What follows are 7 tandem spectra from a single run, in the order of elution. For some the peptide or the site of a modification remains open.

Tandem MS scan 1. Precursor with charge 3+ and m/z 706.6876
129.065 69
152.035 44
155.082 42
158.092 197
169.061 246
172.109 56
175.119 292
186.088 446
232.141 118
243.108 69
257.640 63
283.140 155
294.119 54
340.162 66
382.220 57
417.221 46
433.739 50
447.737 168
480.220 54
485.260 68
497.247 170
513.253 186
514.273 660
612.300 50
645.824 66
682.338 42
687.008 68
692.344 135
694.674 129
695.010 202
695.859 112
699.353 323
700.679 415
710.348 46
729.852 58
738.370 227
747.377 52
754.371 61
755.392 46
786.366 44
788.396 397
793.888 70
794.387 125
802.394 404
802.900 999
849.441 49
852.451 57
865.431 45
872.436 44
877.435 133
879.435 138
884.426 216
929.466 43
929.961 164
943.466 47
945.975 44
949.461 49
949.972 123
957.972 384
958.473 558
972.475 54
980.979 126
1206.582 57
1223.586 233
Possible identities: {"GQGNRPQRPGGQGQGQPGQGR picked at isotope +1": 0.99}
Bonds covered: 14 of 20
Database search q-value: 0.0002
Annotation:
129.065 69 ?
152.035 44 ?
155.082 42 internal PG
158.092 197 a2
169.061 246 b2-NH3
172.109 56 ?
175.119 292 y1
186.088 446 b2
232.141 118 y2
243.108 69 b3
257.640 63 y5^2+
283.140 155 internal GQP
294.119 54 ?
340.162 66 internal PGGQ
382.220 57 internal RPQ
417.221 46 y4
433.739 50 ?
447.737 168 b8^2+
480.220 54 ?
485.260 68 a5
497.247 170 y5-NH3
513.253 186 b5
514.273 660 y5
612.300 50 y13^2+
645.824 66 b13^2+
682.338 42 ?
687.008 68 ?
692.344 135 ?
694.674 129 ?
695.010 202 ?
695.859 112 ?
699.353 323 y7
700.679 415 parent-NH3^3+
710.348 46 ?
729.852 58 b15-NH3^2+
738.370 227 b7
747.377 52 ?
754.371 61 y15^2+
755.392 46 ?
786.366 44 ?
788.396 397 ?
793.888 70 b16-NH3^2+
794.387 125 y16-NH3^2+
802.394 404 b16^2+
802.900 999 y16^2+
849.441 49 ?
852.451 57 ?
865.431 45 ?
872.436 44 y17-NH3^2+
877.435 133 b8-NH3
879.435 138 b18^2+
884.426 216 y9
929.466 43 y18-NH3^2+
929.961 164 y18-NH3^2+ M+1
943.466 47 b19^2+
945.975 44 ?
949.461 49 ?
949.972 123 ?
957.972 384 y19-NH3^2+
958.473 558 y19-NH3^2+ M+1
972.475 54 ?
980.979 126 ?
1206.582 57 ?
1223.586 233 y13

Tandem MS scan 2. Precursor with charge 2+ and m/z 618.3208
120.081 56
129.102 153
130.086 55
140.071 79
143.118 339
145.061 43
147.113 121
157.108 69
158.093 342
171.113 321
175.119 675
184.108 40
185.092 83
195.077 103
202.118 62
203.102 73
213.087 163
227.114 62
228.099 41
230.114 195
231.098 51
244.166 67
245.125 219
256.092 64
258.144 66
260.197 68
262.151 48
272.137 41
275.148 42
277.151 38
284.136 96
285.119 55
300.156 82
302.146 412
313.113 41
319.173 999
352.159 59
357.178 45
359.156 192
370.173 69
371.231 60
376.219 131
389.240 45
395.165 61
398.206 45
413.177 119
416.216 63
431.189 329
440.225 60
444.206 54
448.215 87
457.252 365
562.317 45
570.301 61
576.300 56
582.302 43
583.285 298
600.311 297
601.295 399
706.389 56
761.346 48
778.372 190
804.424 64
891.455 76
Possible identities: {"ETLSGANSVTQK picked at isotope +1": 0.90}
Bonds covered: 6 of 11
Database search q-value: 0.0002
Annotation:
120.081 56 ?
129.102 153 y1-H2O
130.086 55 y1-NH3
140.071 79 ?
143.118 339 ?
145.061 43 ?
147.113 121 y1
157.108 69 ?
158.093 342 ?
171.113 321 ?
175.119 675 ?
184.108 40 ?
185.092 83 ?
195.077 103 ?
202.118 62 ?
203.102 73 a2
213.087 163 b2-H2O
227.114 62 ?
228.099 41 ?
230.114 195 ?
231.098 51 b2
244.166 67 ?
245.125 219 ?
256.092 64 ?
258.144 66 y2-NH3
260.197 68 ?
262.151 48 ?
272.137 41 ?
275.148 42 ?
277.151 38 ?
284.136 96 ?
285.119 55 ?
300.156 82 ?
302.146 412 ?
313.113 41 ?
319.173 999 ?
352.159 59 ?
357.178 45 ?
359.156 192 ?
370.173 69 ?
371.231 60 ?
376.219 131 y3
389.240 45 ?
395.165 61 ?
398.206 45 ?
413.177 119 ?
416.216 63 ?
431.189 329 ?
440.225 60 ?
444.206 54 ?
448.215 87 ?
457.252 365 ?
562.317 45 y5
570.301 61 ?
576.300 56 ?
582.302 43 ?
583.285 298 ?
600.311 297 ?
601.295 399 ?
706.389 56 ?
761.346 48 ?
778.372 190 ?
804.424 64 y8
891.455 76 y9

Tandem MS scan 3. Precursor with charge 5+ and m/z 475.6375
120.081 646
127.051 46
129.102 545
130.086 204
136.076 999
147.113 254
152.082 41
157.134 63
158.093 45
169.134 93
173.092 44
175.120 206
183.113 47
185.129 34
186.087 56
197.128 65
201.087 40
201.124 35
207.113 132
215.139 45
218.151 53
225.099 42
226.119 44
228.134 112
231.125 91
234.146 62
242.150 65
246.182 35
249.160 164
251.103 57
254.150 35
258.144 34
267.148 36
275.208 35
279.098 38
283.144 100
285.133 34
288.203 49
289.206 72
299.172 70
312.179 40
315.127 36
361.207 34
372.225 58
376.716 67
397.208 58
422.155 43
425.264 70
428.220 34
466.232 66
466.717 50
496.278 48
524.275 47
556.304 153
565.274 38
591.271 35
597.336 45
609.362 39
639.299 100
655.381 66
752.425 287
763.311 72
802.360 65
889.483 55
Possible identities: {"LNAEYIGDDNNKHHPVMLHR picked at isotope +1": 0.98}
Bonds covered: 11 of 19
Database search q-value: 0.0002
Annotation:
120.081 646 ?
127.051 46 ?
129.102 545 ?
130.086 204 ?
136.076 999 imm. Y
147.113 254 ?
152.082 41 ?
157.134 63 ?
158.093 45 y1-NH3
169.134 93 ?
173.092 44 ?
175.120 206 y1
183.113 47 ?
185.129 34 ?
186.087 56 ?
197.128 65 ?
201.087 40 ?
201.124 35 ?
207.113 132 ?
215.139 45 ?
218.151 53 ?
225.099 42 ?
226.119 44 ?
228.134 112 b2
231.125 91 ?
234.146 62 ?
242.150 65 ?
246.182 35 ?
249.160 164 ?
251.103 57 ?
254.150 35 ?
258.144 34 ?
267.148 36 ?
275.208 35 ?
279.098 38 ?
283.144 100 ?
285.133 34 ?
288.203 49 ?
289.206 72 ?
299.172 70 b3
312.179 40 y2
315.127 36 ?
361.207 34 ?
372.225 58 ?
376.716 67 y6^2+
397.208 58 ?
422.155 43 ?
425.264 70 y3
428.220 34 b4
466.232 66 ?
466.717 50 ?
496.278 48 ?
524.275 47 ?
556.304 153 y4
565.274 38 ?
591.271 35 b5
597.336 45 ?
609.362 39 ?
639.299 100 ?
655.381 66 y5
752.425 287 y6
763.311 72 ?
802.360 65 b14-H2O^2+
889.483 55 y7

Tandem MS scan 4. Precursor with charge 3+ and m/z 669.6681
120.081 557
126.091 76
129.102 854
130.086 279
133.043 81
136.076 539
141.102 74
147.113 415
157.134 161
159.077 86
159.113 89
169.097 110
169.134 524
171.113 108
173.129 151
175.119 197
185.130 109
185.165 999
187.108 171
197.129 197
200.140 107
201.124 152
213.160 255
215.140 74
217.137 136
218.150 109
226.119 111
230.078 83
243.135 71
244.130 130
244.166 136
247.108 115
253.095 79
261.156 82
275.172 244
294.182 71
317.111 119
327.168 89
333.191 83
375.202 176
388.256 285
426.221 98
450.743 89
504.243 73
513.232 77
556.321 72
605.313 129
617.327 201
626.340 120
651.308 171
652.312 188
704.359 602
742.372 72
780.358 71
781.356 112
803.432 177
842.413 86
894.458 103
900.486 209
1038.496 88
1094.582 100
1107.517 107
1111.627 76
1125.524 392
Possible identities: not identified

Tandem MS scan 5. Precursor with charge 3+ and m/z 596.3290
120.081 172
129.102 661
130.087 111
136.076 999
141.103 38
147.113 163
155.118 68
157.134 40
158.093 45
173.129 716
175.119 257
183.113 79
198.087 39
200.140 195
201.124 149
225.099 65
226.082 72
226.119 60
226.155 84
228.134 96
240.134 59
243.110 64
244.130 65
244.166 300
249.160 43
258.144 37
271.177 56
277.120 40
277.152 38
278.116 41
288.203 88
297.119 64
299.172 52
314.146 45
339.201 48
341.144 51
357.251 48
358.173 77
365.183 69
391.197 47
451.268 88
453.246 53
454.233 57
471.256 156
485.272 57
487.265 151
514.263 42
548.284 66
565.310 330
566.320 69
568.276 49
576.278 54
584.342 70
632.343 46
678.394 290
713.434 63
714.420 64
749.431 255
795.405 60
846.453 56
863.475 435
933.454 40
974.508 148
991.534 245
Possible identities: {"NLKEFYYLNDKLPK picked at isotope +2": 0.95}
Bonds covered: 8 of 13
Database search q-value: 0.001
Annotation:
120.081 172 imm. F
129.102 661 y1-H2O
130.087 111 y1-NH3
136.076 999 imm. Y
141.103 38 ?
147.113 163 y1
155.118 68 ?
157.134 40 ?
158.093 45 ?
173.129 716 ?
175.119 257 ?
183.113 79 ?
198.087 39 ?
200.140 195 a2
201.124 149 ?
225.099 65 ?
226.082 72 ?
226.119 60 ?
226.155 84 y2-H2O
228.134 96 b2
240.134 59 ?
243.110 64 ?
244.130 65 ?
244.166 300 y2
249.160 43 ?
258.144 37 ?
271.177 56 ?
277.120 40 ?
277.152 38 ?
278.116 41 ?
288.203 88 ?
297.119 64 ?
299.172 52 ?
314.146 45 ?
339.201 48 b3-NH3
341.144 51 ?
357.251 48 y3
358.173 77 internal NDK
365.183 69 ?
391.197 47 internal YLN
451.268 88 ?
453.246 53 ?
454.233 57 ?
471.256 156 internal LNDK
485.272 57 b4
487.265 151 ?
514.263 42 ?
548.284 66 ?
565.310 330 ?
566.320 69 ?
568.276 49 internal KEFY
576.278 54 ?
584.342 70 ?
632.343 46 b5
678.394 290 ?
713.434 63 ?
714.420 64 y6
749.431 255 ?
795.405 60 b6
846.453 56 ?
863.475 435 ?
933.454 40 ?
974.508 148 ?
991.534 245 ?

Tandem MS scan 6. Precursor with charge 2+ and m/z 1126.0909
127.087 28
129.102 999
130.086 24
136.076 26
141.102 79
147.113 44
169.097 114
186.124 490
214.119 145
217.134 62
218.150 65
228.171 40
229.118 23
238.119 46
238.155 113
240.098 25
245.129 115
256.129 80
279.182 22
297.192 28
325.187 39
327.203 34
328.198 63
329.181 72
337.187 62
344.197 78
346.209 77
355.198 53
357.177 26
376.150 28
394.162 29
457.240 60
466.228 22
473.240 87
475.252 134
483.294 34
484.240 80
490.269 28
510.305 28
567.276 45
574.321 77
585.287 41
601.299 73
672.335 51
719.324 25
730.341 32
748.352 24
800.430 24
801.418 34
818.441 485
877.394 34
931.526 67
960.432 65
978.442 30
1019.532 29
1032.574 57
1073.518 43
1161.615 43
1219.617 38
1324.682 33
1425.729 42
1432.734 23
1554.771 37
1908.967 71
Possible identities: {"NVKPASVETYETLPFVEQAK picked at isotope +1": 0.99}
Bonds covered: 15 of 19
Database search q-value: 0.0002
Annotation:
127.087 28 ?
129.102 999 y1-H2O
130.086 24 y1-NH3
136.076 26 imm. Y
141.102 79 internal PA-CO
147.113 44 y1
169.097 114 internal PA
186.124 490 a2
214.119 145 b2
217.134 62 internal PF-CO
218.150 65 y2
228.171 40 internal VK
229.118 23 internal VE
238.119 46 internal PAS-H2O
238.155 113 ?
240.098 25 ?
245.129 115 internal PF
256.129 80 internal PAS
279.182 22 ?
297.192 28 internal KPA
325.187 39 b3-NH3
327.203 34 ?
328.198 63 y3-H2O
329.181 72 y3-NH3
337.187 62 ?
344.197 78 internal PFV
346.209 77 y3
355.198 53 internal PASV
357.177 26 internal VEQ
376.150 28 internal ETY-H2O
394.162 29 internal ETY
457.240 60 y4-H2O
466.228 22 ?
473.240 87 internal PFVE
475.252 134 y4
483.294 34 ?
484.240 80 internal PASVE
490.269 28 ?
510.305 28 b5
567.276 45 ?
574.321 77 y5
585.287 41 internal PASVET
601.299 73 internal PFVEQ
672.335 51 internal PFVEQA
719.324 25 ?
730.341 32 ?
748.352 24 ?
800.430 24 y7-H2O
801.418 34 y7-NH3
818.441 485 y7
877.394 34 ?
931.526 67 y8
960.432 65 ?
978.442 30 ?
1019.532 29 ?
1032.574 57 y9
1073.518 43 ?
1161.615 43 y10
1219.617 38 ?
1324.682 33 y11
1425.729 42 y12
1432.734 23 b13
1554.771 37 y13
1908.967 71 y17

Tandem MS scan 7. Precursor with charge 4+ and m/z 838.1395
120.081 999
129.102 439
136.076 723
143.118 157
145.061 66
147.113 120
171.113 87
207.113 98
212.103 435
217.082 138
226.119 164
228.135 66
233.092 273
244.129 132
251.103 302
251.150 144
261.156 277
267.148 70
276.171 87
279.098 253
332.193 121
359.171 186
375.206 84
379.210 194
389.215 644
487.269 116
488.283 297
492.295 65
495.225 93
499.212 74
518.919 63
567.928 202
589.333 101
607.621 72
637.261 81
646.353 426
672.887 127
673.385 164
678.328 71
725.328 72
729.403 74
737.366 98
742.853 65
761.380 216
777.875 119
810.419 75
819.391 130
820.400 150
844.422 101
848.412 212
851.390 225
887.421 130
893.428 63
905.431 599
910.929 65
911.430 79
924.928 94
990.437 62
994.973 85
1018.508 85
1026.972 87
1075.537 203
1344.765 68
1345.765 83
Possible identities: {"YDPNFKLEDKDM[+15.9949]HQAMFFGLGSDGTVGANK picked at isotope +1": 0.70, "YDPNFKLEDKDMHQAM[+15.9949]FFGLGSDGTVGANK picked at isotope +1": 0.25}
Localization is not certain.
Annotation, taking the likeliest candidate:
120.081 999 imm. F
129.102 439 y1-H2O
136.076 723 imm. Y
143.118 157 internal GL-CO
145.061 66 internal GS
147.113 120 y1
171.113 87 internal GL
207.113 98 ?
212.103 435 internal PN
217.082 138 ?
226.119 164 ?
228.135 66 internal GLG
233.092 273 ?
244.129 132 y2-NH3
251.103 302 a2
251.150 144 ?
261.156 277 y2
267.148 70 ?
276.171 87 internal FK
279.098 253 b2
332.193 121 y3
359.171 186 internal PNF
375.206 84 internal FGLG
379.210 194 ?
389.215 644 y4
487.269 116 internal PNFK
488.283 297 y5
492.295 65 ?
495.225 93 ?
499.212 74 ?
518.919 63 ?
567.928 202 ?
589.333 101 y6
607.621 72 ?
637.261 81 b5
646.353 426 y7
672.887 127 ?
673.385 164 ?
678.328 71 ?
725.328 72 ?
729.403 74 ?
737.366 98 ?
742.853 65 ?
761.380 216 y8
777.875 119 y16-NH3^2+
810.419 75 ?
819.391 130 ?
820.400 150 ?
844.422 101 ?
848.412 212 y9
851.390 225 ?
887.421 130 y10-H2O
893.428 63 ?
905.431 599 y10
910.929 65 ?
911.430 79 ?
924.928 94 ?
990.437 62 b16^2+
994.973 85 ?
1018.508 85 y11
1026.972 87 ?
1075.537 203 y12
1344.765 68 ?
1345.765 83 ?

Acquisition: The sample originates from Treponema denticola ATCC 35405. Digestion enzyme: trypsin. MS/MS on Q Exactive, fragmentation by HCD.